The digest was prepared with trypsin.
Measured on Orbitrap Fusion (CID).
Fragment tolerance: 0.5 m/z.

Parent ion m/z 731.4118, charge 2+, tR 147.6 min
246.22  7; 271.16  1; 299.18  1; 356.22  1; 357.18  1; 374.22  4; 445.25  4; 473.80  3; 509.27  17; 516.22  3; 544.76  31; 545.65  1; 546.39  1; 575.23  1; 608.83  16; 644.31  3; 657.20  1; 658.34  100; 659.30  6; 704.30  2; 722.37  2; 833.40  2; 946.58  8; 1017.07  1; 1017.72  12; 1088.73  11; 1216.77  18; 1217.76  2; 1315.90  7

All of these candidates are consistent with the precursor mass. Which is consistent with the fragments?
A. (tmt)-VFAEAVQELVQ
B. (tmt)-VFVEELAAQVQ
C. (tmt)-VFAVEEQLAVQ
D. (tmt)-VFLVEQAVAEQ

(tmt)-VFVEELAAQVQ, labeled B. How many b and y ions does each candidate match? 3 for A, 12 for B, 3 for C and 2 for D.

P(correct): 0.99
Ion assignments:
1216.77 → b9+
1017.72 → b7+
1088.73 → b8+
946.58 → b6+
1315.90 → b10+
246.22 → y2+
445.25 → y4+
374.22 → y3+
516.22 → y5+
833.40 → b5+
1217.76 → b9+ isotope
356.22 → y3-H2O+